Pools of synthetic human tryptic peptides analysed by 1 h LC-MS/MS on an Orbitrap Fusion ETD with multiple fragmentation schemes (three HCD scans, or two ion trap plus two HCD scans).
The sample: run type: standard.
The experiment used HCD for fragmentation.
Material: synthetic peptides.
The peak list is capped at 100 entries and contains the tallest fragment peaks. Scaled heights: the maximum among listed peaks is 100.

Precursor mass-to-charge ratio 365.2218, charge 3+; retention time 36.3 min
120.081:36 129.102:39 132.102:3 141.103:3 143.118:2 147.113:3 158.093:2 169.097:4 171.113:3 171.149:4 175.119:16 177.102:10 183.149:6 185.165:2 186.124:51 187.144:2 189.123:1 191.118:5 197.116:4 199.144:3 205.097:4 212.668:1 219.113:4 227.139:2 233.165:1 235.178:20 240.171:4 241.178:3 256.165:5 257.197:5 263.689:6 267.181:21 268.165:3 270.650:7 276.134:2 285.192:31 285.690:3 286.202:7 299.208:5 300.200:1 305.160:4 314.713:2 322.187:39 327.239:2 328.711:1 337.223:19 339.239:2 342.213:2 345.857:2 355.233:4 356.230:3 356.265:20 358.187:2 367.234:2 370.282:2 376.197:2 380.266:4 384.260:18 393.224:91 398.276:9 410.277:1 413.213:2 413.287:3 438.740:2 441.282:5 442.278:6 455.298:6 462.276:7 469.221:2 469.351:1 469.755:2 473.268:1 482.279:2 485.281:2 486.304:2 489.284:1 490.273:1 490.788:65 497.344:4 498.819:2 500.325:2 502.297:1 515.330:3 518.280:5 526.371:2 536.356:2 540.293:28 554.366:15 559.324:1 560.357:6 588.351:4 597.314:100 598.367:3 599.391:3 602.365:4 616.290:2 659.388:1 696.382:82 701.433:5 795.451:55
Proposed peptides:
  IGKVVGFAFR - confident
Share of listed intensity explained: 74% | Bond coverage: 9 of 9 | Precursor neutral mass: 1092.644 Da | Residues whose order the peaks leave open: none
Assigned peaks: 120.081 = imm. F, 141.103 = b3-H2O²⁺, 143.118 = a2, 158.093 = y1-NH3, 171.113 = b2, 171.149 = internal VV-CO, 175.119 = y1, 177.102 = internal GF-CO, 186.124 = internal GK, 191.118 = internal FA-CO, 197.116 = y3²⁺, 199.144 = internal VV, 205.097 = internal GF, 219.113 = internal FA, 240.171 = b5-H2O²⁺, 256.165 = internal VVG, 270.650 = y4²⁺, 276.134 = internal GFA, 285.192 = internal GKV, 299.208 = b3, 305.160 = y2-NH3, 322.187 = y2, 327.239 = internal KVV, 342.213 = b7-H2O²⁺, 370.282 = a4, 376.197 = y3-NH3, 380.266 = b4-H2O, 384.260 = internal GKVV, 393.224 = y3, 398.276 = b4, 462.276 = y8²⁺, 469.351 = a5, 490.788 = y9²⁺, 497.344 = b5, 526.371 = a6, 536.356 = b6-H2O, 540.293 = y4, 554.366 = b6, 597.314 = y5, 696.382 = y6, 701.433 = b7, 795.451 = y7